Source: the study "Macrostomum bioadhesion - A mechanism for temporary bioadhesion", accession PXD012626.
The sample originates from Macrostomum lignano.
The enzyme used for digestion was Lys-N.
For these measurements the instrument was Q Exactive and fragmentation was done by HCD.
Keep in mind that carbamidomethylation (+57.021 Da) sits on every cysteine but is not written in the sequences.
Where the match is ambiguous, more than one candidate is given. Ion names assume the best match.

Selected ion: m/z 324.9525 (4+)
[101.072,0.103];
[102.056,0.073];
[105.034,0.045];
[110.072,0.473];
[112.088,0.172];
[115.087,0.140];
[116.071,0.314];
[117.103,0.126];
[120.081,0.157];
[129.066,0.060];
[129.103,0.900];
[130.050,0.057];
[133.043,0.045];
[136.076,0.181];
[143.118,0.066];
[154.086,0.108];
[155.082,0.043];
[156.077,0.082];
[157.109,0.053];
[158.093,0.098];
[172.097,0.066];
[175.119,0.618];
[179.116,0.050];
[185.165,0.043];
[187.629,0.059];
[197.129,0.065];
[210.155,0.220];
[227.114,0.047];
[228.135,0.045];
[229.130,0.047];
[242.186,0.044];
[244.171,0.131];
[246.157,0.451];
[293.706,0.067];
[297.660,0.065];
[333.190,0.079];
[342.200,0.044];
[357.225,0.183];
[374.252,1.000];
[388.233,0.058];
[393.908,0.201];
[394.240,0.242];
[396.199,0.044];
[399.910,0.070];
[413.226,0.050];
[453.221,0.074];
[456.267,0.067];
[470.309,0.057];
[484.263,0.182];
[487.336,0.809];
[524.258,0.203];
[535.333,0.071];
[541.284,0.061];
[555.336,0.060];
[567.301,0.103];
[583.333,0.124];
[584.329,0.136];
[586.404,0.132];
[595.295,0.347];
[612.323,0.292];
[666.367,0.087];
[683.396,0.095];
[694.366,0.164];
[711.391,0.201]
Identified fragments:
y1 175.12
y2 246.16
y3 374.25
y3^2 187.63
y4 487.34
y4^2 244.17
y5 586.40
y5^2 293.71
y10^2 535.33
y10^3 357.23
y11^3 399.91
b2 228.14
b7 711.39
y1-H2O 157.11
y1-NH3 158.09
y2-NH3 229.13
y3-NH3^2 179.12
y4-NH3 470.31
b7-NH3 694.37
a7 683.40
int. GA 129.07
int. IK 242.19
int. QQR 413.23
Q immonium 101.07
R-NH3 immonium 112.09
What it could be:
  VQQRGAAVIKAR (prob. 99%)
PTMs: none | Molecular formula: C55H101N21O15 | Calculated mass: 1295.7786 Da | Bonds covered: 7 of 11 | Measured neutral mass: 1295.781 Da | Specificity: one end was not made by the enzyme